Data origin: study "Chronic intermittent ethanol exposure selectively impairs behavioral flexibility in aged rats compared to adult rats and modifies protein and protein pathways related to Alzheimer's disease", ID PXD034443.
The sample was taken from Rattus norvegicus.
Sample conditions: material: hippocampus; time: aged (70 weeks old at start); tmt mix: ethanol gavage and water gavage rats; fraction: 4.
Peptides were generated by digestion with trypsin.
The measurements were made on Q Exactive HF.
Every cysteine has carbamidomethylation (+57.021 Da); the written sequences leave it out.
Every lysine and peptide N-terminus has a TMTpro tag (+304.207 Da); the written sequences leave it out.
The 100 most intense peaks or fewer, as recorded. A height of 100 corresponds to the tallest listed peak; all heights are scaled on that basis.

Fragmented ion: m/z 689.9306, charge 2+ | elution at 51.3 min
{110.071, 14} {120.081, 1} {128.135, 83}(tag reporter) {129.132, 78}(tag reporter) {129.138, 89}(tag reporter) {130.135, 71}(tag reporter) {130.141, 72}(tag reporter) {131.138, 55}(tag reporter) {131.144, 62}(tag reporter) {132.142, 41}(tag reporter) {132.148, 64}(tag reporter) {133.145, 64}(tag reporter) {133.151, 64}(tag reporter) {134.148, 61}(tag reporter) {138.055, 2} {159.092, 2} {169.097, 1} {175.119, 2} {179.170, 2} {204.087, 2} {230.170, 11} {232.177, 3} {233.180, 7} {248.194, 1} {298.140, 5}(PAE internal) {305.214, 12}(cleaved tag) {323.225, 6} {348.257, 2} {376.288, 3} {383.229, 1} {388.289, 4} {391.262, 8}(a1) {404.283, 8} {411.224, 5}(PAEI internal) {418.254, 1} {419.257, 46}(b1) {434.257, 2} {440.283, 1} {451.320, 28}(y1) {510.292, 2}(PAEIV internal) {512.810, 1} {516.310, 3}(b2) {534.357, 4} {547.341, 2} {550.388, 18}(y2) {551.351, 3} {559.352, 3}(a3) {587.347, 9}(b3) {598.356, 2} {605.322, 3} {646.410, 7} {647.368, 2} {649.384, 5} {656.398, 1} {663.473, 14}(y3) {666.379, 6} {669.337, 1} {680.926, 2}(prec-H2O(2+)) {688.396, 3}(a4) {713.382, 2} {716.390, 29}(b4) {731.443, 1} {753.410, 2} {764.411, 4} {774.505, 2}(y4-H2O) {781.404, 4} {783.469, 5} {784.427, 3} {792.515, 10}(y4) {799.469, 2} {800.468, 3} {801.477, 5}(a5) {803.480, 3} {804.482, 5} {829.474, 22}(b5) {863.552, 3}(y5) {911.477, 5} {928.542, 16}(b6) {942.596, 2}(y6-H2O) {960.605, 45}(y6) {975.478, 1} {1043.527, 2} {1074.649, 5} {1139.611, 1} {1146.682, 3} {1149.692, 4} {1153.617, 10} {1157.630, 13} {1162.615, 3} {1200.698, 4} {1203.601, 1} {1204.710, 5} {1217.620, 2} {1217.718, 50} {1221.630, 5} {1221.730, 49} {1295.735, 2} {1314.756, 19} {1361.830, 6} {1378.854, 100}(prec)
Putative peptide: NPAEIVK [almost certain, 99%]
Molecular formula: C50[13C]14H109N11[15N]4O17; Precursor mass error: -0.8 ppm; Share of listed intensity explained: 78%; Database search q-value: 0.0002; Residues whose order the peaks leave open: none